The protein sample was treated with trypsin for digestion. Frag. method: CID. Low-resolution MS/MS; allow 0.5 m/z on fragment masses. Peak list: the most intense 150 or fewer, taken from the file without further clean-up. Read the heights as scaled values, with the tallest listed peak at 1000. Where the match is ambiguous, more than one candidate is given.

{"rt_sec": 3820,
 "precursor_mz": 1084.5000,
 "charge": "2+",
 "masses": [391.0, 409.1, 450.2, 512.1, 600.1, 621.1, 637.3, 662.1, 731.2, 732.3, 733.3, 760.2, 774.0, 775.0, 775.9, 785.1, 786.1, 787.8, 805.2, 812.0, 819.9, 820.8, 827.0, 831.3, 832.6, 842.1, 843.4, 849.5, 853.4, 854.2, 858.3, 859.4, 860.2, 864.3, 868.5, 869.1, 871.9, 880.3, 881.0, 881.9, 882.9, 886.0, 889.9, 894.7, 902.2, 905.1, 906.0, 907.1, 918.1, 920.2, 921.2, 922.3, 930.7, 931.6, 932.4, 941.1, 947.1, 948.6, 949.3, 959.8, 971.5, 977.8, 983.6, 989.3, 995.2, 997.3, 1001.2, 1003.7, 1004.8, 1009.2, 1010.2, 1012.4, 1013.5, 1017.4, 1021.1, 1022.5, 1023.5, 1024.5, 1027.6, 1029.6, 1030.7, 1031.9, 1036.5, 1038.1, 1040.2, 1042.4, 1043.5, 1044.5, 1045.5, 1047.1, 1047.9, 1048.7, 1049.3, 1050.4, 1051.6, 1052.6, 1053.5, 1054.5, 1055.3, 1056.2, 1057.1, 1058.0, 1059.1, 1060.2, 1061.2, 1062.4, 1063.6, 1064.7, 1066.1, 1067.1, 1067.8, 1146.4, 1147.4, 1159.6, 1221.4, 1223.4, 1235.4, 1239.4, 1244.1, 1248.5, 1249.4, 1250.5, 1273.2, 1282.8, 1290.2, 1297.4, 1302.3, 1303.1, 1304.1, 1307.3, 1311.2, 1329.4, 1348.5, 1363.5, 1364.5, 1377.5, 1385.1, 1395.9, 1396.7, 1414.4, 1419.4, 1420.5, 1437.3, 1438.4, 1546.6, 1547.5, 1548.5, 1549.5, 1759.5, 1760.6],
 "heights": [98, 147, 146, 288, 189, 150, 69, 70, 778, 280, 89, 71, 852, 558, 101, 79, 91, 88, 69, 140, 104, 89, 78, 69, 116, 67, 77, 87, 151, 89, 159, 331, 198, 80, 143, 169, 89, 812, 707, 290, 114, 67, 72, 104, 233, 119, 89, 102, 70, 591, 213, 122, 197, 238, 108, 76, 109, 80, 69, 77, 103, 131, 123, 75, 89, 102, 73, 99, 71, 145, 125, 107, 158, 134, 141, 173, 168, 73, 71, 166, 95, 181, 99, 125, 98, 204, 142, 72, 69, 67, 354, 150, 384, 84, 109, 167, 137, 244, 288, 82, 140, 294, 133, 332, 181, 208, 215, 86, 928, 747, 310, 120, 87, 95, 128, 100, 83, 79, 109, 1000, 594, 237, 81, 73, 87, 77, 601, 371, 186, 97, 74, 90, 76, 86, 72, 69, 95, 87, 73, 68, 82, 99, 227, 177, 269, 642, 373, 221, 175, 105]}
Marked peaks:
450.2: y4
731.2: y7
859.4: y8
1022.5: y9
1248.5: y11
1363.5: y12
1547.5: y14
880.3: y16²⁺
1012.4: y18²⁺
409.1: b4
621.1: b6
805.2: b8
920.2: b9
1017.4: b10
391.0: b4-H2O
902.2: b9-H2O
1419.4: b13-H2O
989.3: a10
732.3: y7 iso1
860.2: y8 iso1
921.2: b9 iso1
1249.4: y11 iso1
1364.5: y12 iso1
1548.5: y14 iso1
Candidates, best first:
#1 SGYTPDPSDPEYQPLAAFGR (99%)
Modified residues: none | Formula: C97H138N24O33 | Error: -0.2 ppm | Intensity explained: 27% | Cleavages seen: 10 of 19 | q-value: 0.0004 | Order taken from the database: S1-G2, Y3-T4, P5-D6, P7-S8, P14-A16, A17-R20